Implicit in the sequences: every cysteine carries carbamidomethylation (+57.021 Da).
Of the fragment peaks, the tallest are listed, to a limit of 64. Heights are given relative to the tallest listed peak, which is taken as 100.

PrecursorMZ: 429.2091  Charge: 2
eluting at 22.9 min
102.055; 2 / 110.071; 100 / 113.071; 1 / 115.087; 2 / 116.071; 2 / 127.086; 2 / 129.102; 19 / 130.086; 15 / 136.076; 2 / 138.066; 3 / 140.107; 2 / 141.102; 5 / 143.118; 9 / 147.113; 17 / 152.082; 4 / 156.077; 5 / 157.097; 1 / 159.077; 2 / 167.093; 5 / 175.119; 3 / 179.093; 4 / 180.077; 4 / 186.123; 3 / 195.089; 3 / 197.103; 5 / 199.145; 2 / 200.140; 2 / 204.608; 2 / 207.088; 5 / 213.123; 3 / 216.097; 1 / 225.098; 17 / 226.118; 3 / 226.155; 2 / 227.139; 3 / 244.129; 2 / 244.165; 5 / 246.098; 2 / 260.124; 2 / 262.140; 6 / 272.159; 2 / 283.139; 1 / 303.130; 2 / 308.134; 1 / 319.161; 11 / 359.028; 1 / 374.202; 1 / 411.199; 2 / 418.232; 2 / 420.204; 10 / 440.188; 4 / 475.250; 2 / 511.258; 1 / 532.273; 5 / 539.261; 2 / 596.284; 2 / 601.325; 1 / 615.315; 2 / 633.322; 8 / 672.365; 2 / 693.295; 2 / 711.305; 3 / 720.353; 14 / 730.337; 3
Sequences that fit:
#1 HSTGGVGDK: 99%
Elemental formula: C34H56N12O14
Calculated mass: 856.4039 Da
Cleavages seen: 8 of 8
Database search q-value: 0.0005
Protein: Thymidine phosphorylase (TYMP, P19971)
Residues: 116-124
Species: Homo sapiens
Order not fixed by the main ion series: none
Annotated peaks:
immonium H: 110.07
y1-H2O+: 129.10
y1-NH3+: 130.09
y1+: 147.11
int. GV: 157.10
int. TG: 159.08
a2+: 197.10
b2-H2O+: 207.09
int. TGG: 216.10
b2+: 225.10
y2-H2O+: 244.13
y2+: 262.14
int. STGG: 303.13
b3-H2O+: 308.13
y3+: 319.16
y4+: 418.23
parent-H2O++: 420.20
b5+: 440.19
y5+: 475.25
y6+: 532.27
b6+: 539.26
b7+: 596.28
y7-H2O+: 615.32
y7+: 633.32
b8-H2O+: 693.30
b8+: 711.31
y8+: 720.35

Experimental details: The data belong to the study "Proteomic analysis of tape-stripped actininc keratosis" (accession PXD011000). The analysed material came from Homo sapiens. Experimental condition: material: skin stratum corneum (tape strip); clinical group: actinic keratosis lesion. The enzyme used for digestion was trypsin. The instrument in this experiment was Q Exactive; ions were fragmented by HCD.